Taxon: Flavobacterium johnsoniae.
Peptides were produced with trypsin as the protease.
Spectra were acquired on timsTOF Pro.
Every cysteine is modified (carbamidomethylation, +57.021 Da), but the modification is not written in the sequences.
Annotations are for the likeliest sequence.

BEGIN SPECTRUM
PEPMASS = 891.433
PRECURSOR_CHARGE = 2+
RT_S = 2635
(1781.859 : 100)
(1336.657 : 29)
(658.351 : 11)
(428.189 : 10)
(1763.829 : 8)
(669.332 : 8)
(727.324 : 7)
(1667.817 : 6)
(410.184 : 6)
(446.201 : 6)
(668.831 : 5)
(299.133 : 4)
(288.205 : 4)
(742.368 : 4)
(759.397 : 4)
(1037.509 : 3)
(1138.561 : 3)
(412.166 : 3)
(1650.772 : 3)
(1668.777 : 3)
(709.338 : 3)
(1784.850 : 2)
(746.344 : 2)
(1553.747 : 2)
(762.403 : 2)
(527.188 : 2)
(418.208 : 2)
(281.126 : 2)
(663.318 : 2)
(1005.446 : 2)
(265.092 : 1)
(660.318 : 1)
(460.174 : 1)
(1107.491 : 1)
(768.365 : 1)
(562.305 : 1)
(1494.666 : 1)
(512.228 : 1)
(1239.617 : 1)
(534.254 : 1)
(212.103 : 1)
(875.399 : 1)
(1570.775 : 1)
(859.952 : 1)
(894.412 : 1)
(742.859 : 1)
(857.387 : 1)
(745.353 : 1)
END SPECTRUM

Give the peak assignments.
y2 +IR	288.205
y6	658.351
y7 +T	759.397
y9 +FM	1037.509
y10 +T	1138.561
y11 +T	1239.617
y12 +P	1336.657
y12 2+	668.831
y13 2+ +F	742.368
y14 +S	1570.775
y15 +P	1667.817
b2 +NP	212.103
b3 +S	299.133
b4 +F	446.201
b7 +PTT	745.353
b14	1494.666
y12-NH3 2+	660.318
y14-NH3	1553.747
y15-NH3	1650.772
b3-H2O	281.126
b4-H2O	428.189
b8-NH3	875.399
b9-H2O	1005.446
b10-NH3	1107.491
a4	418.208
prec	1781.859
y12 2+ M+1	669.332

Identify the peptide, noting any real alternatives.
NPSFPTTFMTPGTDIR
ID confidence: 99%

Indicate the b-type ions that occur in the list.
b2, b3, b4, b7 and b14.